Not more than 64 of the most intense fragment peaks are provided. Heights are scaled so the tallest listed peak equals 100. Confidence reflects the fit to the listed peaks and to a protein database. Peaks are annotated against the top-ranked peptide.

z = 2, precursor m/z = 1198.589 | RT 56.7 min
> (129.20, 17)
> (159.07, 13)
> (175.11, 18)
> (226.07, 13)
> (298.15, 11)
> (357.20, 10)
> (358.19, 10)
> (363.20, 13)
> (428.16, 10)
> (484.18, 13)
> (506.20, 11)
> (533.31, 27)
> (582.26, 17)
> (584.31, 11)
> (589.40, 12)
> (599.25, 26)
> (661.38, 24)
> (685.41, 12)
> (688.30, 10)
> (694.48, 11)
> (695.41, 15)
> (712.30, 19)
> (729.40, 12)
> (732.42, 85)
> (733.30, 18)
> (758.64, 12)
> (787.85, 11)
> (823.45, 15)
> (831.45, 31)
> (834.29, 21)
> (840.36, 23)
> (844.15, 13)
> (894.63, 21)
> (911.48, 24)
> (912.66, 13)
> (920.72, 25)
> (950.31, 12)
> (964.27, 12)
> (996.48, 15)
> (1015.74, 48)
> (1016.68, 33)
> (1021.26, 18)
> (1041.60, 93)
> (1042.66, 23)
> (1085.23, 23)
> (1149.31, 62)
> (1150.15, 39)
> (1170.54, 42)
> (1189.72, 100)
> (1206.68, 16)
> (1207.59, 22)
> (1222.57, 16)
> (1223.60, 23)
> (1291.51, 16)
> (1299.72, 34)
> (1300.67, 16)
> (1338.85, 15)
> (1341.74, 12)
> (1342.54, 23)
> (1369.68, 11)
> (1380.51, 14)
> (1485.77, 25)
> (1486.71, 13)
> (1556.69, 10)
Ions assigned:
175.11 → y1+
363.20 → y3+
533.31 → y5+
661.38 → y6+
732.42 → y7+
831.45 → y8+
1041.60 → y10+
1170.54 → y11+
1299.72 → y12+
1485.77 → y14+
1556.69 → y15+
1021.26 → y19++
484.18 → b5+
599.25 → b6+
712.30 → b7+
840.36 → b8+
911.48 → b9+
582.26 → b6-NH3+
695.41 → b7-NH3+
823.45 → b8-NH3+
1189.72 → precursor-H2O++
733.30 → y7+ isotope
912.66 → b9+ isotope
1042.66 → y10+ isotope
1300.67 → y12+ isotope
1486.71 → y14+ isotope
ID: GPSNQDLQAGEEEPLVAQGLTSR - almost certain
Mods: none
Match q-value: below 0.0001
From protein: Inactive tyrosine-protein kinase PRAG1 (Prag1, Q571I4)
Species: Mus musculus
Neutral mass: 2395.163 Da
Residues the ladder does not order: G1-N4, G10-E11, P14-L15, G19-L20, T21-S22

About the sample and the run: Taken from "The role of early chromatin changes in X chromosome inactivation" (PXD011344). The analysed material came from Mus musculus. Sample details: strain: TX1072 female embryonic stem cell line or derived clone; material: embryonic stem cell nuclear extract; extract: anti-FLAG immunoprecipitation, on-bead digest. The enzyme used for digestion was trypsin. Mass spectrometer: Orbitrap Fusion. Fragmentation method: HCD. Fragment m/z values are accurate only to about 0.5.